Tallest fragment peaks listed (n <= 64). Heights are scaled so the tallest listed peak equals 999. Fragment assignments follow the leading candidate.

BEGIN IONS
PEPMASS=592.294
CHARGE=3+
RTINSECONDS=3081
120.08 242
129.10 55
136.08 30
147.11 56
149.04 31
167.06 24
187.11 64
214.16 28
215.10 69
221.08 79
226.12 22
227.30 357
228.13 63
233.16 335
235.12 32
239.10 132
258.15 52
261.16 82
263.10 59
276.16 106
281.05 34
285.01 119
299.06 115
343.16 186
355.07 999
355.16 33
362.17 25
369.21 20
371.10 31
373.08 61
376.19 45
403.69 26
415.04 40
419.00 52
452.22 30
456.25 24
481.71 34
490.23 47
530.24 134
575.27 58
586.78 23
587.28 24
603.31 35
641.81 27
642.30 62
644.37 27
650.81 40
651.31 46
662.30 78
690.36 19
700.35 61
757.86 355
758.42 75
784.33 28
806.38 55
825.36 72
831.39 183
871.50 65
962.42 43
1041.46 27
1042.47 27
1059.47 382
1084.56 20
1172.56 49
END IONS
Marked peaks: y1 (147.11); y2 (276.16); y5 (575.27); y6 (662.30); y7 (825.36); y8 (962.42); y8²⁺ (481.71); y9 (1059.47); y9²⁺ (530.24); y10 (1172.56); y10²⁺ (586.78); y11²⁺ (650.81); y12²⁺ (700.35); y13²⁺ (757.86); y14²⁺ (831.39); b2 (261.16); b3 (376.19); b5 (603.31); y1-H2O (129.10); y2-H2O (258.15); y9-H2O (1041.46); y11-H2O²⁺ (641.81); y11-NH3²⁺ (642.30); b14-NH3²⁺ (806.38); a2 (233.16); internal-DV-CO (187.11); internal-DV (215.10); internal-VQ (228.13); internal-PH (235.12); internal-FD (263.10); internal-DVQ (343.16); internal-FDV (362.17); internal-DVQL (456.25); internal-FDVQ (490.23); imm(F) (120.08); imm(Y) (136.08); y10²⁺ isotope (587.28); y11²⁺ isotope (651.31); y9-H2O isotope (1042.47)
Candidate: IFDVQLPHYSPSDEK (prob. 0.99)
Elemental formula: C81H119N19O26; Monoisotopic mass: 1773.8574 Da; Source protein: Prostacyclin synthase (PTGIS, Q16647)

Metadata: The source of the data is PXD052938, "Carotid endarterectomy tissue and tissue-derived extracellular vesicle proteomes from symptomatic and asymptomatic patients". Species: Homo sapiens. The digest was prepared with trypsin. Instrument = Orbitrap Exploris 480; fragmentation = HCD.